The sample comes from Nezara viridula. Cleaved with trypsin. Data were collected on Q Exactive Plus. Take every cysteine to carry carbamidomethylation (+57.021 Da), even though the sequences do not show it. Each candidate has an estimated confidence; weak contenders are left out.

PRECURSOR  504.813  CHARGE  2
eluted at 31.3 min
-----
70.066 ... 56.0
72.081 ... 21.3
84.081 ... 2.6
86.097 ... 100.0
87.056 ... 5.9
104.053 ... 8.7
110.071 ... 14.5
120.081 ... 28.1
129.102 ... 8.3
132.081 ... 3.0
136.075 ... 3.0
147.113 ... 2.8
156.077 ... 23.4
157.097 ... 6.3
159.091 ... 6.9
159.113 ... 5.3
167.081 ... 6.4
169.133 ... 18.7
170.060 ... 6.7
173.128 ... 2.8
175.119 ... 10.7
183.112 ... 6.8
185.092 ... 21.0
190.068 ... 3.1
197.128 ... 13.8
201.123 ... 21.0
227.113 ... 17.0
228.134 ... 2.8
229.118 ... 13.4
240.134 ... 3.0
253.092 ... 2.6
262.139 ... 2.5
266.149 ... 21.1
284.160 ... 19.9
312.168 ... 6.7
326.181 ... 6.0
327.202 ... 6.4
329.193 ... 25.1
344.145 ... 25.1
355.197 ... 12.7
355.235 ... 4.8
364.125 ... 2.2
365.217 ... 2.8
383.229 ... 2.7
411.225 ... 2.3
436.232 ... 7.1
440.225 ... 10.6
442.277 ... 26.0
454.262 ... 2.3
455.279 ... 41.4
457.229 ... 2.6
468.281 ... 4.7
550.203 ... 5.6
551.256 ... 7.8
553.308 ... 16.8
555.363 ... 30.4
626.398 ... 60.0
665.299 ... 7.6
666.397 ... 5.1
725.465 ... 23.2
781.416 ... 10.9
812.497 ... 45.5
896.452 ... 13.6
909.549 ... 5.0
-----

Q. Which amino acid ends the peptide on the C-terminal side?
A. Arginine (R)

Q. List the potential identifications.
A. VPSVAILPGR
Certainty: firm
Could also be: none found

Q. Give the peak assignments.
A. 70.066 immonium P, 72.081 immonium V, 86.097 immonium L/I, 157.097 internal-PS-CO, 167.081 internal-PS-H2O, 169.133 a2+, 175.119 y1+, 185.092 internal-PS, 197.128 b2+, 266.149 b3-H2O+, 284.160 b3+, 312.168 y3-NH3+, 329.193 y3+, 355.197 internal-PSVA, 355.235 a4+, 365.217 b4-H2O+, 383.229 b4+, 442.277 y4+, 454.262 b5+, 455.279 y9++, 468.281 internal-PSVAI, 555.363 y5+, 626.398 y6+, 725.465 y7+, 812.497 y8+, 909.549 y9+
Probable second peptide in the scan: IDDILNVAH/2 at m/z 505.27, with 156.077 y1+, 227.113 y2+, 229.118 b2+, 326.181 y3+, 344.145 b3+, 440.225 y4+, 457.229 b4+, 553.308 y5+, 666.397 y6+, 781.416 y7+, 896.452 y8+